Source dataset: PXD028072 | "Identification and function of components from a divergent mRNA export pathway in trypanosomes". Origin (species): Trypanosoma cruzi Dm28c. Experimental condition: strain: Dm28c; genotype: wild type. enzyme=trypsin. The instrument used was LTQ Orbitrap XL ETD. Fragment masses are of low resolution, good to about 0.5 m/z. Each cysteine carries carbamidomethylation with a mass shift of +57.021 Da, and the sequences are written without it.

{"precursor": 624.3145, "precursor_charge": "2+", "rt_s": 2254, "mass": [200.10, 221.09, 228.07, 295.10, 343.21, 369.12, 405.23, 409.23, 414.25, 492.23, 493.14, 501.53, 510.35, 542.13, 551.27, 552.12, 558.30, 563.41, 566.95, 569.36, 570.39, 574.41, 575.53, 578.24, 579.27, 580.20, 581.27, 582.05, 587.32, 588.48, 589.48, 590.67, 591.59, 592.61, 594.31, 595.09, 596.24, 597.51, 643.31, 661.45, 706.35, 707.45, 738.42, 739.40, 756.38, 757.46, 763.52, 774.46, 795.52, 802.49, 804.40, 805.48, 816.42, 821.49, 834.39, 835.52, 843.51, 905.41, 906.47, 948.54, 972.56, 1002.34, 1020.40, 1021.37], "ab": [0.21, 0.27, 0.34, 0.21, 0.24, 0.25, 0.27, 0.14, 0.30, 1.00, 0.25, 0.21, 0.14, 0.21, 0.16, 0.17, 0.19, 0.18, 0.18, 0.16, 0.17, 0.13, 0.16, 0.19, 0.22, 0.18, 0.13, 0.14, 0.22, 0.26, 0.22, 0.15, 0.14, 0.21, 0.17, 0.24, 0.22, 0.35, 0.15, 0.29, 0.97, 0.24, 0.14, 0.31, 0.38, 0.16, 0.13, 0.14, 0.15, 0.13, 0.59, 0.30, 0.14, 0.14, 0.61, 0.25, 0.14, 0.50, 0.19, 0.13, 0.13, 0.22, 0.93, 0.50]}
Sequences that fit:
1) NLDAQTLSTER | 50%
2) NIDAQTLSTER | 50%
The sequence fits with Ile and with Leu.
Observed mass: 1246.614 Da
Peak identities (first sequence): 405.23 is y3 +TER | 492.23 is y4 +S | 706.35 is y6 +TL | 834.39 is y7 +Q | 905.41 is y8 +A | 1020.40 is y9 +D | 228.07 is b2 +NL | 343.21 is b3 +D | 414.25 is b4 +A | 643.31 is b6 +QT | 756.38 is b7 +L | 843.51 is b8 +S | 587.32 is y5-H2O | 816.42 is y7-H2O | 738.42 is b7-H2O | 200.10 is a2 | 493.14 is y4 isotope | 707.45 is y6 isotope | 757.46 is b7 isotope | 835.52 is y7 isotope | 906.47 is y8 isotope | 1021.37 is y9 isotope